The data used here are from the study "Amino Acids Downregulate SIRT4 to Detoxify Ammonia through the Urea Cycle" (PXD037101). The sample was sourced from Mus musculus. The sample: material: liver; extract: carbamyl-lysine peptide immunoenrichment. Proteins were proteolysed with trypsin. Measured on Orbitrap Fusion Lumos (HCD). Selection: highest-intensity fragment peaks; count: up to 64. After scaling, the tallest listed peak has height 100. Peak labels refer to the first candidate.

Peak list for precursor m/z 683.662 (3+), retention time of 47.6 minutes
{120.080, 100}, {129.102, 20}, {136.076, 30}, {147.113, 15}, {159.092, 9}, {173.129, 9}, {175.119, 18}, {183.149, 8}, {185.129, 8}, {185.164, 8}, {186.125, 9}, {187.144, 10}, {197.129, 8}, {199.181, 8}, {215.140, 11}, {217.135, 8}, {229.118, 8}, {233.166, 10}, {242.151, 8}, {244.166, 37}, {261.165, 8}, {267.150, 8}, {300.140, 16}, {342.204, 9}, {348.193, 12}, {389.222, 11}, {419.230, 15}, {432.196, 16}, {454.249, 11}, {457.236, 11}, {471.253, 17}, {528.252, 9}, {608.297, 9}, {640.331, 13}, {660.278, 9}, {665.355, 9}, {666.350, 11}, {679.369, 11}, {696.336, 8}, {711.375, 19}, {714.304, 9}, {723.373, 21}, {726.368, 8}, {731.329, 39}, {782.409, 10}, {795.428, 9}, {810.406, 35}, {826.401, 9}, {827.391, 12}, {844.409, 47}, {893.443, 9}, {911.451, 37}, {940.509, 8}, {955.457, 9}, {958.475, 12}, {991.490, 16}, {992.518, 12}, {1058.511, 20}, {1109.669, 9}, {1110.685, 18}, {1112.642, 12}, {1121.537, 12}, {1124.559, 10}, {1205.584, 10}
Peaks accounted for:
  147.113 y1
  244.166 y2
  666.350 y6
  723.373 y7
  810.406 y8
  911.451 y9
  1058.511 y10
  1205.584 y11
  432.196 b3
  660.278 b5
  731.329 b6
  844.409 b7
  991.490 b8
  129.102 y1-H2O
  389.222 y3-H2O
  893.443 y9-H2O
  300.140 b2-NH3
  714.304 b6-NH3
  826.401 b7-H2O
  827.391 b7-NH3
  1121.537 b9-NH3
  185.129 internal AI
  120.080 imm. F
  136.076 imm. Y
Best candidate: MK[Carbamidomethyl]DPMAIFFTSGTTGYPK
Certainty: 0.35
Also possible: [Carbamidomethyl]-MKDPMAIFFTSGTTGYPK, 0.05
Precursor neutral mass: 2047.964 Da